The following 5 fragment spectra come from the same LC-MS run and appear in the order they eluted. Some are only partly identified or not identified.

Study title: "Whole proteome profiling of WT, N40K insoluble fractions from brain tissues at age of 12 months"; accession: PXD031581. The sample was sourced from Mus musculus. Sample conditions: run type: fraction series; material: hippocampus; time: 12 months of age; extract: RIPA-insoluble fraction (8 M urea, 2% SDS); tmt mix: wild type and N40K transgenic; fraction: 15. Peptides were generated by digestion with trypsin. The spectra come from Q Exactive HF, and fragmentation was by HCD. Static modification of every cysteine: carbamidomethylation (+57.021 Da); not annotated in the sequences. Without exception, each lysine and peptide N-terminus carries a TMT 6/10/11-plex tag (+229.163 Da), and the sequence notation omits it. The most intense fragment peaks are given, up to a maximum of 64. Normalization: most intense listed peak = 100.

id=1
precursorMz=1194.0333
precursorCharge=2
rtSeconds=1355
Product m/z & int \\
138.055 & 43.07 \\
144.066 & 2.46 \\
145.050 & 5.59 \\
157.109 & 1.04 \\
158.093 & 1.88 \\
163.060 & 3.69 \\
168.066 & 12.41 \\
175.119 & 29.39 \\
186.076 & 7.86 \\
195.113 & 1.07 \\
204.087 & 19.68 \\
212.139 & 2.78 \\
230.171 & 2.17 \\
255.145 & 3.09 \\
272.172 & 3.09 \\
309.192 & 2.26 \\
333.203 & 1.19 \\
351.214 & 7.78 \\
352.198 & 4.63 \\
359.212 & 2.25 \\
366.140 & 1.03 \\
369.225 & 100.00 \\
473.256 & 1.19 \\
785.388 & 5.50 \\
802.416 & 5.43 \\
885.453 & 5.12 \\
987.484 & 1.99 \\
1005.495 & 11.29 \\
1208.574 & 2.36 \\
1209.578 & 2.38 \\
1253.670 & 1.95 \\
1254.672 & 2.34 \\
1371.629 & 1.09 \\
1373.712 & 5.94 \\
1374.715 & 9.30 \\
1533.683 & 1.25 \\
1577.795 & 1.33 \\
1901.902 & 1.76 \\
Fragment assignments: none
Hits: unassigned

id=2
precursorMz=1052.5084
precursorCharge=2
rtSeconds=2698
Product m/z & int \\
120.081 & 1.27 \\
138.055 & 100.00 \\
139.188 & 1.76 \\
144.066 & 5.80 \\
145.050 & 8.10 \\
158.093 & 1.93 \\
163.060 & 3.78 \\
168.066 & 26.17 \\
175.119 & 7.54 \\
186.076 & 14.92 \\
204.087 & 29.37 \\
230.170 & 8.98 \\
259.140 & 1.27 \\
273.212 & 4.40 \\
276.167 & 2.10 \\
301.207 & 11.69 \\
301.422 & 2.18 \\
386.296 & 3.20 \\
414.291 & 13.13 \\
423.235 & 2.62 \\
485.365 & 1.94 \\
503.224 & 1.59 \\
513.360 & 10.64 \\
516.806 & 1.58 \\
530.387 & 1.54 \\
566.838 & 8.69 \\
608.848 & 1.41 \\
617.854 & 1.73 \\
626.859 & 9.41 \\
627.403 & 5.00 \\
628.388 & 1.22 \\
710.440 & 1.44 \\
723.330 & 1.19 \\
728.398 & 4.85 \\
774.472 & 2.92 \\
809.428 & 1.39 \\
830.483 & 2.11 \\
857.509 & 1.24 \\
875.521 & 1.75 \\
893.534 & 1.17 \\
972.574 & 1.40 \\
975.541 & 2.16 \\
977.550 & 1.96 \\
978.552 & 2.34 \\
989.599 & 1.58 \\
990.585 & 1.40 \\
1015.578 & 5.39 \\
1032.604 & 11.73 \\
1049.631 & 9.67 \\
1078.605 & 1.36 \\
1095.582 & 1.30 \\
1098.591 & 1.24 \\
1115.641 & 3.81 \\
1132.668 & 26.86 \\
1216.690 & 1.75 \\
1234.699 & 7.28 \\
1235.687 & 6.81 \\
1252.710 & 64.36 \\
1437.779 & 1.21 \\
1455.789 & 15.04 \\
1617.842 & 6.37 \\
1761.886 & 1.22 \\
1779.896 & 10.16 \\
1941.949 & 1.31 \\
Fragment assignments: 120.081 is Imm-F | 138.055 is HexNAc fragment | 144.066 is HexNAc fragment | 158.093 is y1-NH3 | 168.066 is HexNAc-2H2O | 175.119 is y1 | 186.076 is HexNAc-H2O | 204.087 is HexNAc | 230.170 is tag ion | 259.140 is y2-NH3 | 273.212 is a1 | 276.167 is y2 | 301.207 is b1 | 386.296 is a2 | 414.291 is b2 | 423.235 is y3 | 485.365 is a3 | 513.360 is b3 | 626.859 is Y1++ | 627.403 is b4 | 728.398 is Y2++ | 774.472 is b5 | 809.428 is Y3++ | 857.509 is b6-H2O | 875.521 is b6 | 1049.631 is Y0 | 1252.710 is Y1 | 1455.789 is Y2 | 1617.842 is Y3 | 1779.896 is Y4 | 1941.949 is Y5
Hits: {"ALVN[Glycan:HexNAc2Hex4]FTR": 0.90}

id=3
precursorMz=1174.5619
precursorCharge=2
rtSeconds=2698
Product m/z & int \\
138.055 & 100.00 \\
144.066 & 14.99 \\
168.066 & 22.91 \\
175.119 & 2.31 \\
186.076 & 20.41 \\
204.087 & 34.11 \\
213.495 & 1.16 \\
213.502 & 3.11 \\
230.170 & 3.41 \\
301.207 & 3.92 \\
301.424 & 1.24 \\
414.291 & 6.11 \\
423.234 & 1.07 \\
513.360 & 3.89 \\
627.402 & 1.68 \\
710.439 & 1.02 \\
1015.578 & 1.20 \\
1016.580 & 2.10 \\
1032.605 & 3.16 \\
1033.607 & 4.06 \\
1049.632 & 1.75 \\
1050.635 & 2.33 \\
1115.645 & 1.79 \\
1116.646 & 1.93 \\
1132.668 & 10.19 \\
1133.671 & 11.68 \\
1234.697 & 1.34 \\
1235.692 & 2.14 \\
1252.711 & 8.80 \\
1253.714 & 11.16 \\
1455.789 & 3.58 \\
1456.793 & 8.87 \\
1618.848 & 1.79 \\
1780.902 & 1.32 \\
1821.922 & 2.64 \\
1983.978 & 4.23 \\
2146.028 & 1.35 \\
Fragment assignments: 138.055 is HexNAc fragment | 144.066 is HexNAc fragment | 168.066 is HexNAc-2H2O | 175.119 is y1 | 186.076 is HexNAc-H2O | 204.087 is HexNAc | 230.170 is tag ion | 301.207 is b1 | 414.291 is b2 | 423.234 is y3 | 513.360 is b3 | 627.402 is b4 | 1049.632 is Y0 | 1252.711 is Y1 | 1253.714 is Y1 isotope | 1455.789 is Y2
Hits: {"ALVN[Glycan:HexNAc4Hex3]FTR": 0.90}

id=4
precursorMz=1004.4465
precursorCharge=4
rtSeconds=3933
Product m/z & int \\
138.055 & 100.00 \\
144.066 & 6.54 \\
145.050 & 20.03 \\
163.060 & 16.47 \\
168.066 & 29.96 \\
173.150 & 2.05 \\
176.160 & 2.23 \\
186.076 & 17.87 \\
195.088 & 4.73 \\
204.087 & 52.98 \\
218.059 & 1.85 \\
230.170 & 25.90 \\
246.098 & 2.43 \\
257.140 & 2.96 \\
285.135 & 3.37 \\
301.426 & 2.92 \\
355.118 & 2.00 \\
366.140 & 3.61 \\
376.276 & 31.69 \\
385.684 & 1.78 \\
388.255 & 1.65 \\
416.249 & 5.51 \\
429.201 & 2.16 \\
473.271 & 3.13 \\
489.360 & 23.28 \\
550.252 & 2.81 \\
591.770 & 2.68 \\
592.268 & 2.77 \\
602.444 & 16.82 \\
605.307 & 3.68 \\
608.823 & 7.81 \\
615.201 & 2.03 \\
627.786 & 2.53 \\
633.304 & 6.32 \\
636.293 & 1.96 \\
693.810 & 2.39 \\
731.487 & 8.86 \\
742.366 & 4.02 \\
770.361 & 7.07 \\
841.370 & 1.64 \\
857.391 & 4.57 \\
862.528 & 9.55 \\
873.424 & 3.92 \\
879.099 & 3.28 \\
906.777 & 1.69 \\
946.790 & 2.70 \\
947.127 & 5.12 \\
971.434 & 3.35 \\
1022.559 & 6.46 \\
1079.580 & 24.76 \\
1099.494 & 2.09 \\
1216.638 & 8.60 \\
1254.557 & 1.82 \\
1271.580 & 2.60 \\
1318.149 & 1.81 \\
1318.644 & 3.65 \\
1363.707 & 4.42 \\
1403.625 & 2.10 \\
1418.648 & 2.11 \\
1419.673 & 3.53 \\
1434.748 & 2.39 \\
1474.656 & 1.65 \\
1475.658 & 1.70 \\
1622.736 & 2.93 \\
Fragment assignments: none
Hits: no peptide assigned

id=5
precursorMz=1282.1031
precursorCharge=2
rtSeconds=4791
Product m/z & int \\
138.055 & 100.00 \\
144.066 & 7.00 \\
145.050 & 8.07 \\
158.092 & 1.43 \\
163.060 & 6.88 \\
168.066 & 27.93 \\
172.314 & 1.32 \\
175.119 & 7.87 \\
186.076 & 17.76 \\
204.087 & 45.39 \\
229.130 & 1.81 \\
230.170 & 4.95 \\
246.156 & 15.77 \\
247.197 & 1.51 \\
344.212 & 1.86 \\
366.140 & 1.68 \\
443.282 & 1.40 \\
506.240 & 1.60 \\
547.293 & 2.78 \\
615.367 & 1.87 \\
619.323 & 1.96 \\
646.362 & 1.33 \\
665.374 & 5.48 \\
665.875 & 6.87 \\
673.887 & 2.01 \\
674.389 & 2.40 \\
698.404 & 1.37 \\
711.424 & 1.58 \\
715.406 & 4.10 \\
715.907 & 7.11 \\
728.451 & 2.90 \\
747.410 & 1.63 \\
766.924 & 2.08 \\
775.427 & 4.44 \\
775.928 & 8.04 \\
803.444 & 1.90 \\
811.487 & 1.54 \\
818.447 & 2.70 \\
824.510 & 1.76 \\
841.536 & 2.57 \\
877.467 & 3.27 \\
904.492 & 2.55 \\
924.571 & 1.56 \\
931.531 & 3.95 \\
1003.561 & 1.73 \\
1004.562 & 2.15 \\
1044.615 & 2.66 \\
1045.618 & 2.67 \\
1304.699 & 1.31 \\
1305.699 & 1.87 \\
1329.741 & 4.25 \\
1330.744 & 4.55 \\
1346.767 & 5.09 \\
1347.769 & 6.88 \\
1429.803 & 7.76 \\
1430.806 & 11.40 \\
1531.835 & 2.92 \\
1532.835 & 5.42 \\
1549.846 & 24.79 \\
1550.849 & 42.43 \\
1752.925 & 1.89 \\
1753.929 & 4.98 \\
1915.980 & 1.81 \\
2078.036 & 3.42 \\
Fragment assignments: 138.055 is HexNAc fragment | 144.066 is HexNAc fragment | 158.092 is y1-NH3 | 168.066 is HexNAc-2H2O | 175.119 is y1 | 186.076 is HexNAc-H2O | 204.087 is HexNAc | 229.130 is y2-NH3 | 230.170 is tag ion | 246.156 is y2 | 344.212 is b1 | 366.140 is HexHexNAc | 443.282 is b2 | 506.240 is y4 | 615.367 is b4 | 619.323 is y5 | 673.887 is Y0++ | 674.389 is Y0++ isotope | 711.424 is b5-NH3 | 728.451 is b5 | 775.427 is Y1++ | 775.928 is Y1++ isotope | 803.444 is y7 | 824.510 is b6-NH3 | 841.536 is b6 | 904.492 is y8 | 1003.561 is y9 | 1004.562 is y9 isotope | 1346.767 is Y0 | 1347.769 is Y0 isotope | 1549.846 is Y1 | 1550.849 is Y1 isotope | 1752.925 is Y2
Hits: {"N[Glycan:HexNAc2Hex5]VTALLMEAR": 0.90}